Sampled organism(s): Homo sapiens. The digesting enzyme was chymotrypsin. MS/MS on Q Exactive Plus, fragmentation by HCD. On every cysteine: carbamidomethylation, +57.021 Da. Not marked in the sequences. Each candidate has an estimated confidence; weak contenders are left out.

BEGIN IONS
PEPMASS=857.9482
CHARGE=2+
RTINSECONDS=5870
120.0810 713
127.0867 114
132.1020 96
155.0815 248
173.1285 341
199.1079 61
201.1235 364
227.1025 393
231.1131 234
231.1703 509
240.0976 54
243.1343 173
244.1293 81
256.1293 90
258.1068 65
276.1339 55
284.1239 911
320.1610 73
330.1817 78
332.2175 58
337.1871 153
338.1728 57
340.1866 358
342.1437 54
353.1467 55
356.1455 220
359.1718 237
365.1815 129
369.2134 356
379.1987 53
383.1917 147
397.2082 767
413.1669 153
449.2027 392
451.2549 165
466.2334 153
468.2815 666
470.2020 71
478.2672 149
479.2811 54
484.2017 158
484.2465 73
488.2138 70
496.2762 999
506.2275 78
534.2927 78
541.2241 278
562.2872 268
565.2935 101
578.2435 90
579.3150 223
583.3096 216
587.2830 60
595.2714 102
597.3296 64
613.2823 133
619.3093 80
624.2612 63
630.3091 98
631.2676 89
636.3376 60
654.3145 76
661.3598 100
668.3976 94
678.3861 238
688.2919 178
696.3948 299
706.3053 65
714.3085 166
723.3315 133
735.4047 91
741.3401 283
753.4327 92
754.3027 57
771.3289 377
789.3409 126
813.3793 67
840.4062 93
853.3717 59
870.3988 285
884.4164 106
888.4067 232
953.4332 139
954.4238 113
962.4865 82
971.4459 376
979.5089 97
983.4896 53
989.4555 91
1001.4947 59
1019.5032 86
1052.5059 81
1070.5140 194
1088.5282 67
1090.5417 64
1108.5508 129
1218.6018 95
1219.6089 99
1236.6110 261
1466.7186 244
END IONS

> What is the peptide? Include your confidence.
GPELVSLGPEEQFTVL (99%)

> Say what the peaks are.
F immonium (120.0810), a2 (127.0867), y1 (132.1020), b2 (155.0815), y2 (231.1703), a3 (256.1293), b3 (284.1239), y3 (332.2175), int. PEL (340.1866), int. PEE (356.1455), a4 (369.2134), b4-H2O (379.1987), b4 (397.2082), int. GPEE (413.1669), a5 (468.2815), b5-H2O (478.2672), y4 (479.2811), int. PEEQ (484.2017), b5 (496.2762), int. EQFT (506.2275), b6-H2O (565.2935), b6 (583.3096), int. PEEQF (631.2676), a7 (668.3976), b7-H2O (678.3861), b7 (696.3948), b8-H2O (735.4047), y8 (962.4865), b10 (979.5089), y9-H2O (1001.4947), y9 (1019.5032), b11-H2O (1090.5417), b11 (1108.5508), b12-H2O (1218.6018), y11 (1219.6089), b12 (1236.6110), b14-H2O (1466.7186)

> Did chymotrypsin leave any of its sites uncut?
The chain stayed uncut after L4, L7 and F13, which makes 3.

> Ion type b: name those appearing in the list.
b2, b3, b4, b5, b6, b7, b10, b11 and b12.

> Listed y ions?
y1, y2, y3, y4, y8, y9 and y11.